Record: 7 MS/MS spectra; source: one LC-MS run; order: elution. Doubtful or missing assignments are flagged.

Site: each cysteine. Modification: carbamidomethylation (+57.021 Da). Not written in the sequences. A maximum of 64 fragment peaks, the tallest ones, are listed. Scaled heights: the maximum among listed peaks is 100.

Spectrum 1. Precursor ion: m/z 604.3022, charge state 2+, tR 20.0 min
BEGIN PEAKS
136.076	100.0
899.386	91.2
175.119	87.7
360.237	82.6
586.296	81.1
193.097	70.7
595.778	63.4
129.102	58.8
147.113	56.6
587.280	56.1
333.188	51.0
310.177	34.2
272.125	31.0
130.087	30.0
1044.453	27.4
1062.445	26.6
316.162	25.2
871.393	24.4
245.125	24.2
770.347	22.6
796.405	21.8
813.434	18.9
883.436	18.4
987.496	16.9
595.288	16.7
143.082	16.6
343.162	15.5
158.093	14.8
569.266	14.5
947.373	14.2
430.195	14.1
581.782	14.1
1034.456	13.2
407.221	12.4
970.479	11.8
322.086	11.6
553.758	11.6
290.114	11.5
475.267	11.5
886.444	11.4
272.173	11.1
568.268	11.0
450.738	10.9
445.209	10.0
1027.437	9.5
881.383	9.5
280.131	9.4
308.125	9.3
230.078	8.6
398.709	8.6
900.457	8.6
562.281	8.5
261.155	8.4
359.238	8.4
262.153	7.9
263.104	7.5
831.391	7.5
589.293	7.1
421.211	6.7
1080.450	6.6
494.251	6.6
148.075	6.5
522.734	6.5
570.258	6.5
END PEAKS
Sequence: no confident match

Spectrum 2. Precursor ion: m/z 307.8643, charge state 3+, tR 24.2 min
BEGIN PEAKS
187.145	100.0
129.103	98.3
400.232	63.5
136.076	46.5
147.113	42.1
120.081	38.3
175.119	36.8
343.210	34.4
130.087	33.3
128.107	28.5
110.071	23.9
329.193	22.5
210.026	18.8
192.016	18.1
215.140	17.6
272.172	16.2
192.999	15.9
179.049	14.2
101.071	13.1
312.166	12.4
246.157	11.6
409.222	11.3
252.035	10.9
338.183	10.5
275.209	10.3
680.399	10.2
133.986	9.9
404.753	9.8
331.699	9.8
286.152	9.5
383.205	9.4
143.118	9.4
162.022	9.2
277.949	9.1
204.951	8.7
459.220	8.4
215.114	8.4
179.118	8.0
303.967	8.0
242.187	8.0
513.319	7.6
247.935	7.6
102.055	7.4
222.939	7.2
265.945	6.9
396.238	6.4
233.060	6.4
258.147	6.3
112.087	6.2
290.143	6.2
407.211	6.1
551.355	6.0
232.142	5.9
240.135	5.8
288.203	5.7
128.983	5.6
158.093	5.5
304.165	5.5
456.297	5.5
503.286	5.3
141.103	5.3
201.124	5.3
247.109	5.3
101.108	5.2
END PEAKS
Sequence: LKEYLKK (confidence 75%); something unlisted (confidence 25%)
Marked peaks:
101.108: Imm-K
102.055: Imm-E
129.103: y1-H2O
130.087: y1-NH3
136.076: Imm-Y
147.113: y1
242.187: b2
275.209: y2
331.699: y5-H2O^2
396.238: y6-NH3^2
404.753: y6^2
551.355: y4
680.399: y5

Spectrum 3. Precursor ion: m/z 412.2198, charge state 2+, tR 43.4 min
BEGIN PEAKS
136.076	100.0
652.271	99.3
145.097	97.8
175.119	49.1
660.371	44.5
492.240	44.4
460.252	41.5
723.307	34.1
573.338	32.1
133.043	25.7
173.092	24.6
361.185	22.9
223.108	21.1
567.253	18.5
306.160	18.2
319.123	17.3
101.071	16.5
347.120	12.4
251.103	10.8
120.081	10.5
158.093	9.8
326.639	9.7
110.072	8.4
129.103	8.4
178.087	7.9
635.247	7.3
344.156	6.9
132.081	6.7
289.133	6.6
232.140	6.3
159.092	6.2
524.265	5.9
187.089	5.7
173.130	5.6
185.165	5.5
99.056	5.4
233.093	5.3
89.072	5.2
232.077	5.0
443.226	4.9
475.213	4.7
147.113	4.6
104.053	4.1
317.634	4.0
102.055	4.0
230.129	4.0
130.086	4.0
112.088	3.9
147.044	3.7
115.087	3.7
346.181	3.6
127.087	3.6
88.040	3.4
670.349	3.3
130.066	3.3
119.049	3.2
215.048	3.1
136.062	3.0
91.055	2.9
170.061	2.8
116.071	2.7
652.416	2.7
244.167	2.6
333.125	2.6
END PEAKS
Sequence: YSIVGER (confidence 90%)
Residues the ladder does not order: G5-E6
Marked peaks:
102.055: Imm-E
112.088: Imm-R-NH3
136.076: Imm-Y
158.093: y1-NH3
175.119: y1
223.108: a2
233.093: b2-H2O
251.103: b2
344.156: y3-NH3
346.181: b3-H2O
361.185: y3
443.226: y4-NH3
460.252: y4
573.338: y5
660.371: y6

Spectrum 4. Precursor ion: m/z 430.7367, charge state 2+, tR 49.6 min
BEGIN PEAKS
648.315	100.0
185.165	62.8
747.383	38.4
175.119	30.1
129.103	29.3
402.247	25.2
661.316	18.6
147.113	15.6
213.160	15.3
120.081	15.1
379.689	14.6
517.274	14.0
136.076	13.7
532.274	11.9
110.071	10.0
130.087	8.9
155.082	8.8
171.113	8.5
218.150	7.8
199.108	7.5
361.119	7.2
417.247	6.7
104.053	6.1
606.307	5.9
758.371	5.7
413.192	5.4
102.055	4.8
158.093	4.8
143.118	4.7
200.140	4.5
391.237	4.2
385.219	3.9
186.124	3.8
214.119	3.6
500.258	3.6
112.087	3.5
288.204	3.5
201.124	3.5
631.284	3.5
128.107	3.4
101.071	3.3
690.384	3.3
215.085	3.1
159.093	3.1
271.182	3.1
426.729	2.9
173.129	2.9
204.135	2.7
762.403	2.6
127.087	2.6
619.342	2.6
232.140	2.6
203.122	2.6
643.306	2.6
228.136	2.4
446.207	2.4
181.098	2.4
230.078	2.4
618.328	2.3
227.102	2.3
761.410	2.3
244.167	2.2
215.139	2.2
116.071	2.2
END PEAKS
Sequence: IVMDNIR (confidence 98%)
Residues the ladder does not order: none
Marked peaks:
104.053: Imm-M
112.087: Imm-R-NH3
158.093: y1-NH3
175.119: y1
185.165: a2
200.140: int(NI-CO)
213.160: b2
228.136: int(NI)
230.078: int(DN)
288.204: y2
361.119: int(MDN)
385.219: y3-NH3
402.247: y3
517.274: y4
631.284: y5-NH3
648.315: y5
747.383: y6

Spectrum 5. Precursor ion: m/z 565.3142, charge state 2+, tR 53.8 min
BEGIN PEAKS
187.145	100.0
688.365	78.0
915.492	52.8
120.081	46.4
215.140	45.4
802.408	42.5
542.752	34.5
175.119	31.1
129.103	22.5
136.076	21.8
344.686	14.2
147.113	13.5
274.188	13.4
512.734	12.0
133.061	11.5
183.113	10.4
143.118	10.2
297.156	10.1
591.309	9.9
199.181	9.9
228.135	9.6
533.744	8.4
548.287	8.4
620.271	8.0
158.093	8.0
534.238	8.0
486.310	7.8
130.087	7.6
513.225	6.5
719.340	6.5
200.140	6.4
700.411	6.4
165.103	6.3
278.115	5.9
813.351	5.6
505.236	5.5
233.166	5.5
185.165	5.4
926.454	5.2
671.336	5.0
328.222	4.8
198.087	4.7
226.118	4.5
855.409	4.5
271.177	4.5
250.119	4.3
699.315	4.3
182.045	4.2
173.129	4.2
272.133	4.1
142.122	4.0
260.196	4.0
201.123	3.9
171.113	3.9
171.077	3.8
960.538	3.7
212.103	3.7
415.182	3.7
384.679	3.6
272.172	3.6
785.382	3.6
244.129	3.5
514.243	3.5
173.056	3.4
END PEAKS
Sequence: TIINPSTEVR (confidence 95%)
Residues the ladder does not order: T1-I2, S6-E8
Marked peaks:
158.093: y1-NH3
175.119: y1
187.145: a2
200.140: int(IN-CO)
212.103: int(NP)
215.140: b2
228.135: int(IN)
274.188: y2
328.222: b3
344.686: y6^2
415.182: int(PSTE)
591.309: y5
671.336: y6-NH3
688.365: y6
785.382: y7-NH3
802.408: y7
915.492: y8

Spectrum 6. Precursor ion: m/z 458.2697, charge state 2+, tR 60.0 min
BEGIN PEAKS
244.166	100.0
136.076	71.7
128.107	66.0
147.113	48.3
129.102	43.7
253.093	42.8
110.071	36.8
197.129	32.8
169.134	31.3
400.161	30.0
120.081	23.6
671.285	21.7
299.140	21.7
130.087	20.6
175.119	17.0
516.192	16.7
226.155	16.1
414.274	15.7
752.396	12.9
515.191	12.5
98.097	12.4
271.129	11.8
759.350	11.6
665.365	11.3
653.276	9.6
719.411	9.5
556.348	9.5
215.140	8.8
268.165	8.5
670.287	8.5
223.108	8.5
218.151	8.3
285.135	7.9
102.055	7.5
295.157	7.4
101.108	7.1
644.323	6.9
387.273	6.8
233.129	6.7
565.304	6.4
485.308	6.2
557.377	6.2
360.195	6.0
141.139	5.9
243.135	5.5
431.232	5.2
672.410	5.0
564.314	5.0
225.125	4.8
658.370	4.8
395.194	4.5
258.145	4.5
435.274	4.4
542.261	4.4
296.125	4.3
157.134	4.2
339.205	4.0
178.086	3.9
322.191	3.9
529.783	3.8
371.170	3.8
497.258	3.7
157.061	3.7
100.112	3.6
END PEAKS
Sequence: LVM(ox)AIQPK (confidence 40%); something unlisted (confidence 60%)
Marked peaks:
101.108: Imm-K
129.102: y1-H2O
130.087: y1-NH3
147.113: y1
226.155: y2-H2O
244.166: y2
339.205: int(IQP)
360.195: b3
431.232: b4
485.308: y4
556.348: y5
752.396: b7-NH3

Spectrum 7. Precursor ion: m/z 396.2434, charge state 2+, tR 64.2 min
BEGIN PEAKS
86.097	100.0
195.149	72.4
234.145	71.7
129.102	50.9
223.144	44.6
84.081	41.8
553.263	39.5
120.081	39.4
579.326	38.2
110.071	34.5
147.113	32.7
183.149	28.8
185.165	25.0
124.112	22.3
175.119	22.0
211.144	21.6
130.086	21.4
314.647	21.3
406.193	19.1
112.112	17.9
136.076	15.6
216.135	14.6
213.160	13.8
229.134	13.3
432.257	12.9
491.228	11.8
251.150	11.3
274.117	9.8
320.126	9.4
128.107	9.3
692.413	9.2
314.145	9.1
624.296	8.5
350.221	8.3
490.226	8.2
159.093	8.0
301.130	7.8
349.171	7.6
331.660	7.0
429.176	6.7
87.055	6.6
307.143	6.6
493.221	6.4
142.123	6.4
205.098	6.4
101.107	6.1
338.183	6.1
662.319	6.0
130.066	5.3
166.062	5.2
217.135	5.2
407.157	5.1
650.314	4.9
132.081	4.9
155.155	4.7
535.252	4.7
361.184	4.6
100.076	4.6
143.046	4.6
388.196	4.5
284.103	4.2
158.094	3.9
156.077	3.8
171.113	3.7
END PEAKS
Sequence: VLFSVAR (confidence 40%); VLALGYR (confidence 25%); something unlisted (confidence 35%)
The fragments do not clearly separate these candidates.
Marked peaks under the best match:
86.097: Imm-L/I
120.081: Imm-F
158.094: y1-NH3
175.119: y1
185.165: a2
195.149: b2-H2O
213.160: b2
432.257: y4
579.326: y5
692.413: y6

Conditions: This sample is of Bombyx mori origin. Conditions of this sample: material: whole animal; time: pupa, day 3 post-pupation; stage: pupa. Enzyme: trypsin. The measurements used Orbitrap Exploris 480 as the mass spectrometer and HCD for fragmentation.